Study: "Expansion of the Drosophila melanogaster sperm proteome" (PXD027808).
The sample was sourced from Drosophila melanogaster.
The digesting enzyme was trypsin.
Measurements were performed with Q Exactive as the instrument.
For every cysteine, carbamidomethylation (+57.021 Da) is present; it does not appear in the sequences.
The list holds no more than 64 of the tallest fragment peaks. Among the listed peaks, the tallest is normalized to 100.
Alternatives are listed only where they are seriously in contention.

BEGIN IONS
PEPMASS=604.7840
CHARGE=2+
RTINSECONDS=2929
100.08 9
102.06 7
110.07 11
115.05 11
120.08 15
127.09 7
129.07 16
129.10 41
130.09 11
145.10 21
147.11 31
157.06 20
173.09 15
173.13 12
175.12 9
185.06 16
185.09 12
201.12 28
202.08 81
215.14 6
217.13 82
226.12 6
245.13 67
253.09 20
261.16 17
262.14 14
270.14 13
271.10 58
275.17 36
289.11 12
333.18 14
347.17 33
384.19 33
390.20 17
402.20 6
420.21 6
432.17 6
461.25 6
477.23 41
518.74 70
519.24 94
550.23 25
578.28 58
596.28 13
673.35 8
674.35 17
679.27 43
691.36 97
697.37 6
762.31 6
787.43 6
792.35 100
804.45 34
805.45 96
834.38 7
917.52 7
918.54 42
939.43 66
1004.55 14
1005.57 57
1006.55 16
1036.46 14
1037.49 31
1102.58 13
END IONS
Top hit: ATPFIECN[+0.9840]GAK
Certainty: almost certain, 99%
PTMs: deamidation on N8
Share of listed intensity explained: 31%
Cleavages seen: 8 of 10
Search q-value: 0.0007
Measured neutral mass: 1207.553 Da
Order taken from the database: A1-T2, G9-A10
Peaks accounted for:
immonium E 102.06
immonium F 120.08
y(1)-18 129.10
y(1)-17 130.09
a(2) 145.10
y(1) 147.11
b(2) 173.09
y(2)-17 201.12
b(3) 270.14
y(3) 275.17
y(4) 390.20
y(9)^2 518.74
y(5) 550.23
y(6) 679.27
int PFIECN[+0.9840] 762.31
y(7) 792.35
y(8) 939.43
y(9) 1036.46